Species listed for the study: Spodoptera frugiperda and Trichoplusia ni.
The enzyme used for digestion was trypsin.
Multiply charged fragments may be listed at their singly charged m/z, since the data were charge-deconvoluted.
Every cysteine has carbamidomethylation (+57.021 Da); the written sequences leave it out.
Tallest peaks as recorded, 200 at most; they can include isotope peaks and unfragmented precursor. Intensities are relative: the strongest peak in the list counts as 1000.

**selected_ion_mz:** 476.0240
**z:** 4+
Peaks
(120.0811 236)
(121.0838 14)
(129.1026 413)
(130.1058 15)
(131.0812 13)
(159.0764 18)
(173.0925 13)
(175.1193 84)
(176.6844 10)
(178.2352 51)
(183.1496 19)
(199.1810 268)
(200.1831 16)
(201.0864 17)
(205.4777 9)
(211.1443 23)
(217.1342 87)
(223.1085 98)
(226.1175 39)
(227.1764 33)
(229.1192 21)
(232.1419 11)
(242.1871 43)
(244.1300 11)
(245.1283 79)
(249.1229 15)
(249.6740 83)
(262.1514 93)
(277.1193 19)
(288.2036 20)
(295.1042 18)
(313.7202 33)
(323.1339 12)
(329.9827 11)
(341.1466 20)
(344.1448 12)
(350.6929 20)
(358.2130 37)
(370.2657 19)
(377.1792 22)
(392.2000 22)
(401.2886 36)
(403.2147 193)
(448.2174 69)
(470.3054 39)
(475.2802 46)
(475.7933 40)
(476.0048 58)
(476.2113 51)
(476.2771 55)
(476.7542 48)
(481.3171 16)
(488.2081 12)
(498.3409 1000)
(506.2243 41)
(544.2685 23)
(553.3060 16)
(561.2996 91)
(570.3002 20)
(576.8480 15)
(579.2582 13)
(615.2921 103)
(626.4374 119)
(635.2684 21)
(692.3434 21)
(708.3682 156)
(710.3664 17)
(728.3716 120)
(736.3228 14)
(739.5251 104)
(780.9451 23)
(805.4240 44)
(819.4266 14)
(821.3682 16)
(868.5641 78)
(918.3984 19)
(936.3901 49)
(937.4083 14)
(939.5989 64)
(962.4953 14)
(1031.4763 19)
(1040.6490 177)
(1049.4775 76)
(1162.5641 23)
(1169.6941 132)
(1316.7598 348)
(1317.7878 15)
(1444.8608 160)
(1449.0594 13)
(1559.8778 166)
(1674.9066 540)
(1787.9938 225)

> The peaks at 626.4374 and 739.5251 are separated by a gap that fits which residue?
A difference of 113.0877 is observed; it matches leucine or isoleucine (L/I), residue mass 113.0841.

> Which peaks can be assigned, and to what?
175.1193 = y1 +R, 288.2036 = y2 +I, 401.2886 = y3 +I, 498.3409 = y4 +P, 249.6740 = y4++, 626.4374 = y5 +K, 313.7202 = y5++, 739.5251 = y6 +L, 370.2657 = y6++, 868.5641 = y7 +E, 939.5989 = y8 +A, 470.3054 = y8++, 1040.6490 = y9 +T, 1169.6941 = y10 +E, 1316.7598 = y11 +F, 1444.8608 = y12 +K, 1559.8778 = y13 +D, 1674.9066 = y14 +D, 1787.9938 = y15 +I, 227.1764 = b2 +II, 962.4953 = b8, 1162.5641 = b10 +AE, 481.3171 = y4-NH3, 199.1810 = a2, 173.0925 = int TA, 183.1496 = int PI-CO, 201.0864 = int AE, 211.1443 = int PI, 229.1192 = int ID, 242.1871 = int LK, 244.1300 = int DK, 249.1229 = int FE-CO, 277.1193 = int FE, 344.1448 = int IDD, 506.2243 = int DDKF, 120.0811 = immonium F, 121.0838 = immonium F iso1, 200.1831 = a2 iso1

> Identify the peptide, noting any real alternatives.
IIDDKFETAELKPIIR
Confidence: confident